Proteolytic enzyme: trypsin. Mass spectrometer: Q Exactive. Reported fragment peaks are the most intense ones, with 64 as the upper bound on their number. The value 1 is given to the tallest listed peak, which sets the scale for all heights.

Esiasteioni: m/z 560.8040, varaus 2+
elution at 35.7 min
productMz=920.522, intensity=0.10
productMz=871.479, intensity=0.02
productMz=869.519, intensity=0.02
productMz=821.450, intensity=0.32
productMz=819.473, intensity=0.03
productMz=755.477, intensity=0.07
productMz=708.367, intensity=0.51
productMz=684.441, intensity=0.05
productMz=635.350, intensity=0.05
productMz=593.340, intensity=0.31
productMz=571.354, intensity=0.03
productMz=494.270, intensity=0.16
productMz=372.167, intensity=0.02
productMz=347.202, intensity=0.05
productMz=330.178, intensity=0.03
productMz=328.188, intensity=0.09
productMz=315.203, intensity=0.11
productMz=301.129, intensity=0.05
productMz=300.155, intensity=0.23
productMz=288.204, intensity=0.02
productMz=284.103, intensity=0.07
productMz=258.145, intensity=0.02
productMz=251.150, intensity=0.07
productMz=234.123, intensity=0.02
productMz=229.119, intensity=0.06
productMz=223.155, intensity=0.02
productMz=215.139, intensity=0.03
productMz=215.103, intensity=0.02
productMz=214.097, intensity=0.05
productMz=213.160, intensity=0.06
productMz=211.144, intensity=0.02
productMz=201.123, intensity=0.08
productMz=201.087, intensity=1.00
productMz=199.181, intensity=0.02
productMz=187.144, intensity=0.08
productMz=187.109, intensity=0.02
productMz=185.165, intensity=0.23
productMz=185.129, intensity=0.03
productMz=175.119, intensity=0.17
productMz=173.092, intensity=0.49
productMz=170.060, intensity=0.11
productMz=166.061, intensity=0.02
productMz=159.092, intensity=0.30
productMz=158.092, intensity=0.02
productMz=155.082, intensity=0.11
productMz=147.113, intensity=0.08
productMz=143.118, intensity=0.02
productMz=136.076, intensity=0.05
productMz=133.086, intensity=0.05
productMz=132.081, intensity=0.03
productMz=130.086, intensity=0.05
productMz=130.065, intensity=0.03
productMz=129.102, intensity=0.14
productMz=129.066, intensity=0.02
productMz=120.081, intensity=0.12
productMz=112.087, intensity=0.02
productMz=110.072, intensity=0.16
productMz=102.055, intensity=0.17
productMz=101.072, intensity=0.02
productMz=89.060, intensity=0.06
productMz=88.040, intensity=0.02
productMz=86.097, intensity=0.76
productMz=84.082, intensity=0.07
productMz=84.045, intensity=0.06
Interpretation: AEVIDVFTAR
Match probability: 0.99
Precursor mass error: +0.9 ppm
Matched intensity: 70%
Cleavages seen: 7 of 9
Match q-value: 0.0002
Observed mass: 1119.593 Da
Residues the ladder does not order: A1-E2, T8-A9
Assigned peaks: 201.087 b2, 86.097 imm. L/I, 708.367 y6, 173.092 a2, 821.450 y7, 593.340 y5, 300.155 b3, 185.165 VI-CO internal, 175.119 y1, 102.055 imm. E, 494.270 y4, 120.081 imm. F, 920.522 y8, 328.188 VID internal, 201.123 EV-CO internal, 84.045 imm. E-H2O, 229.119 EV internal, 213.160 VI internal, 347.202 y3, 330.178 y3-NH3, 112.087 imm. R-NH3, 158.092 y1-NH3, 215.103 DV internal, 187.109 DV-CO internal, 88.040 imm. D